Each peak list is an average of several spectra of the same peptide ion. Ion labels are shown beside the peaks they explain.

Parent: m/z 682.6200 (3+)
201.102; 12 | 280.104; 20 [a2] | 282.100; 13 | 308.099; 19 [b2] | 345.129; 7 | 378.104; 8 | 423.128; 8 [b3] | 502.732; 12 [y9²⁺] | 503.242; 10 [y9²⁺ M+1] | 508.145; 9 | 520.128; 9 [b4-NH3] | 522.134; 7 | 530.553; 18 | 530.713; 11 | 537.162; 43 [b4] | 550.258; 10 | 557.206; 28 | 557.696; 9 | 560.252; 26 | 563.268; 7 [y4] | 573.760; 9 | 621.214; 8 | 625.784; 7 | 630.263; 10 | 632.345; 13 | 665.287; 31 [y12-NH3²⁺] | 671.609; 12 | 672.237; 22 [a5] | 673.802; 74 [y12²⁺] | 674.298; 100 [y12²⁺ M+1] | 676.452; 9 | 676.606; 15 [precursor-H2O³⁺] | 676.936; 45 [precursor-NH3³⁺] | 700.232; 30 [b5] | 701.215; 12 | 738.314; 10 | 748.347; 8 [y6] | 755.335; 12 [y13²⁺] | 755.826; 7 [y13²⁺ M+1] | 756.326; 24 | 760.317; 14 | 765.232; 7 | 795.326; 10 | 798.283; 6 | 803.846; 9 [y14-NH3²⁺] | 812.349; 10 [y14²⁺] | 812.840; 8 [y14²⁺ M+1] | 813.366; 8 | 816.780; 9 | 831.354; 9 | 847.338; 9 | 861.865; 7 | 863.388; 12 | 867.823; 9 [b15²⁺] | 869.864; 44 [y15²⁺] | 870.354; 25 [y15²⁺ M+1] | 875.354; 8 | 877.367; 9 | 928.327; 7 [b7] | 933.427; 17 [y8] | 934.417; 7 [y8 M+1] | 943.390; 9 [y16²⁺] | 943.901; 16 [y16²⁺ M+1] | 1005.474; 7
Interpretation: C(cam)FDNYPMNAANNANHHR
Conf.: 99%
Theoretical neutral mass: 2044.8381 Da

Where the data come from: The sample was sourced from Zea mays. MS/MS fragmentation: CID.